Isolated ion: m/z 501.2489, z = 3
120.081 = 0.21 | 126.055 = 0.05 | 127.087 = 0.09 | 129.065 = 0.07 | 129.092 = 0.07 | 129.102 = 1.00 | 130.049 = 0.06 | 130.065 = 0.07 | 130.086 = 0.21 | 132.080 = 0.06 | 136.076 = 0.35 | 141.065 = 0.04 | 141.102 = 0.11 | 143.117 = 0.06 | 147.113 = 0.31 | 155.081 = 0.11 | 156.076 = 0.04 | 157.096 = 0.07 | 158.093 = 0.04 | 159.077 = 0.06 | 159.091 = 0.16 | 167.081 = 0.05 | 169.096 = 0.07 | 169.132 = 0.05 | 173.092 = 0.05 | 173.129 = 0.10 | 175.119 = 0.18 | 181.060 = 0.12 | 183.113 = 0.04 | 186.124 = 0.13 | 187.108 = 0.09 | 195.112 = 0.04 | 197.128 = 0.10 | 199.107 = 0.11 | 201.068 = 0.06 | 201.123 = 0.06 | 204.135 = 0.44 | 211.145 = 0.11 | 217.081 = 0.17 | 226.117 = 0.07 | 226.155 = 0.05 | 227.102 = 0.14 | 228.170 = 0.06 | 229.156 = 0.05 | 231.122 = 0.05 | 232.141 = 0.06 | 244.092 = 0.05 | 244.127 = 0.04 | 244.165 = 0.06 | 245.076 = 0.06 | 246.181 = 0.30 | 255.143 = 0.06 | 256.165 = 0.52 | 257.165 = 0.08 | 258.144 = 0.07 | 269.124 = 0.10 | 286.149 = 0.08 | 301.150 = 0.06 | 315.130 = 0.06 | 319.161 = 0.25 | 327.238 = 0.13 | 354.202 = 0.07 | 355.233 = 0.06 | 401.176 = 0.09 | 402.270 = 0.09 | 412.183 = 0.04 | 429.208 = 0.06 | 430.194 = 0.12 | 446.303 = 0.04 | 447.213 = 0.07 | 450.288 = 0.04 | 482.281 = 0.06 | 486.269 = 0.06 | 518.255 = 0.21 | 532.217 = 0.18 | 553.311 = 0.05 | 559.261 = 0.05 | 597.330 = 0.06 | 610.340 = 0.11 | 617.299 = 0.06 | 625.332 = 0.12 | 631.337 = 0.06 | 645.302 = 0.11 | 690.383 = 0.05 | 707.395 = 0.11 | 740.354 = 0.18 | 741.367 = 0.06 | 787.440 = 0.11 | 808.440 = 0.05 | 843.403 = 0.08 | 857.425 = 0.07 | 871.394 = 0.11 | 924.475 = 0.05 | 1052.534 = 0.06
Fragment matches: 147.11 (y1), 204.14 (y2), 319.16 (y3), 447.21 (y4), 518.26 (y5), 631.34 (y6), 857.43 (y8), 532.22 (b4), 645.30 (b5), 871.39 (b7), 129.10 (y1-H2O), 130.09 (y1-NH3), 186.12 (y2-H2O), 187.11 (y2-NH3), 301.15 (y3-H2O), 429.21 (y4-H2O), 430.19 (y4-NH3), 843.40 (a7), 315.13 (int AQD), 401.18 (int DER)
Interpretation: MDERIPEIAQDGK (confidence 99%)
PTMs: none
Error: +0.4 ppm
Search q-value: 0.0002
Observed mass: 1500.725 Da
Order taken from the database: M1-R4, P6-E7

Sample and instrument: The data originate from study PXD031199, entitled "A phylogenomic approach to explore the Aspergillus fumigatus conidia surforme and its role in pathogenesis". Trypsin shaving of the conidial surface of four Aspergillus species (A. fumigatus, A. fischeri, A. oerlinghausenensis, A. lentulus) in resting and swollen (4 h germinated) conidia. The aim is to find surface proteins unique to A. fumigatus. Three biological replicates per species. Sample details: material: conidial surface peptides (trypsin shaving); medium: potato dextrose agar. Proteolytic enzyme: trypsin. The peptides were measured on Q Exactive HF.